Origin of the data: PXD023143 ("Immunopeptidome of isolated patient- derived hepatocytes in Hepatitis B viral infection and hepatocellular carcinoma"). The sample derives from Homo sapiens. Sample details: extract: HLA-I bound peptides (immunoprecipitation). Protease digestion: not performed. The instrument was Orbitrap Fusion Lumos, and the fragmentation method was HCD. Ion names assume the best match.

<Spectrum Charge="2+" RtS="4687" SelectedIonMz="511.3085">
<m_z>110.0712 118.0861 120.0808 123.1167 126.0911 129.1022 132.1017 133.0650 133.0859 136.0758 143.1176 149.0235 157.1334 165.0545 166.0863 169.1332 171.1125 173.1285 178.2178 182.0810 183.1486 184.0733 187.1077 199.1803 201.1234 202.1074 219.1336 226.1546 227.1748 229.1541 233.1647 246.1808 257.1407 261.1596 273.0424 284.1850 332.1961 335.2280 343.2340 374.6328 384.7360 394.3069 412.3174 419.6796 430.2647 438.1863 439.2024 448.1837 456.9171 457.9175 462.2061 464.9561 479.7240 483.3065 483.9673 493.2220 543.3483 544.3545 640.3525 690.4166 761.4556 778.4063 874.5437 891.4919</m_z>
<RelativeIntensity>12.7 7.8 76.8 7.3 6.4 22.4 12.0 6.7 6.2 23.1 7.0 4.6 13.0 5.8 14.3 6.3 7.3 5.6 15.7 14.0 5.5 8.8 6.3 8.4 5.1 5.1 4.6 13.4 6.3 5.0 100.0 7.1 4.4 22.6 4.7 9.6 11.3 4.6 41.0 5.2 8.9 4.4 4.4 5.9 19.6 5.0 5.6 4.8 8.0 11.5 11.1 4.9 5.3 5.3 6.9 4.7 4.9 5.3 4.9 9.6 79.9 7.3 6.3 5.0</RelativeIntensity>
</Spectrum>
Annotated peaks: y1 (118.0861) | y2 (246.1808) | y3 (343.2340) | y4 (430.2647) | y5 (543.3483) | y6 (690.4166) | y7 (761.4556) | y8 (874.5437) | b2 (261.1596) | b3 (332.1961) | y2-17 (229.1541) | a2 (233.1647) | LS-28 internal (173.1285) | LS internal (201.1234) | PK internal (226.1546) | F immonium (120.0808)
Call: FIAFLSPKV, firm, 99%
Modified residues: none | Share of listed intensity explained: 52% | Cleavages seen: 8 of 8 | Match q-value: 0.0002 | Taxon: Homo sapiens